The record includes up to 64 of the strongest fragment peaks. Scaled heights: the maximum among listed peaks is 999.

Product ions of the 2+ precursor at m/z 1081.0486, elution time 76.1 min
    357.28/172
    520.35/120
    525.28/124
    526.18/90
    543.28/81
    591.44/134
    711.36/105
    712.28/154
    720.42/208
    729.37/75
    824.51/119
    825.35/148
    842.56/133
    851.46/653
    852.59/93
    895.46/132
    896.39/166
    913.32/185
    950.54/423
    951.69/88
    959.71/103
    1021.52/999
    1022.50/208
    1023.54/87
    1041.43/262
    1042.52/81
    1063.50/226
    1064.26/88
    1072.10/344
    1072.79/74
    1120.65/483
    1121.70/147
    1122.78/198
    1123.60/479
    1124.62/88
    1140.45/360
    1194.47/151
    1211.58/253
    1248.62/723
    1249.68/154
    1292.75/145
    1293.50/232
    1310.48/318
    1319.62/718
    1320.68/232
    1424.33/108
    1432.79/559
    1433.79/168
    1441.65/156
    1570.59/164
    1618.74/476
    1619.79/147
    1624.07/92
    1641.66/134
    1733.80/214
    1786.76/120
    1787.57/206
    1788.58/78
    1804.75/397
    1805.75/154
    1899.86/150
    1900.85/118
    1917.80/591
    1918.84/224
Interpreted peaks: 1021.52 y(9); 1248.62 y(11); 1319.62 y(12); 851.46 y(7); 1917.80 y(18) or b(18); 1432.79 y(13); 1120.65 y(10); 1618.74 y(15); 950.54 y(8); 1804.75 y(17) or b(17); 1140.45 b(11); 1072.10 prec-H2O^2+; 1310.48 b(13); 1041.43 b(10); 1211.58 b(12); 1293.50 b(13)-NH3; 1320.68 y(12) isotope; 1733.80 y(16); 720.42 y(6); 1022.50 y(9) isotope; 913.32 b(9); 357.28 y(3); 1433.79 y(13) isotope; 896.39 b(9)-NH3; 1570.59 b(15); 1441.65 b(14); 712.28 b(7)-NH3; 1249.68 y(11) isotope; 1194.47 b(12)-NH3; 1899.86 b(18)-H2O or y(18)-H2O; 825.35 b(8)-NH3; 1619.79 y(15) isotope; 1121.70 y(10) isotope; 1641.66 b(16); 591.44 y(5); 842.56 b(8); 895.46 b(9)-H2O; 525.28 b(5)-H2O; 520.35 y(4); 1786.76 b(17)-H2O or y(17)-H2O; 824.51 b(8)-H2O; 711.36 b(7)-H2O; 959.71 y(18)^2+; 852.59 y(7) isotope; 951.69 y(8) isotope; 543.28 b(5); 1042.52 b(10) isotope; 729.37 b(7); 1072.79 prec-NH3^2+
Best hit: QDLADGELAQVAVMEAYLPK
Probability correct: 95%
Elemental formula: C95H153N23O32S
Monoisotopic mass: 2160.0773 Da
Backbone bonds with an ion: 14 of 19
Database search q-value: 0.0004

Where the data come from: Species of origin: Bacteroides thetaiotaomicron. Conditions of this sample: strain: 3731. Digestion protease: trypsin. Acquired on LTQ Orbitrap Classic with CID. The fragment scans are low resolution (about ±0.5 m/z).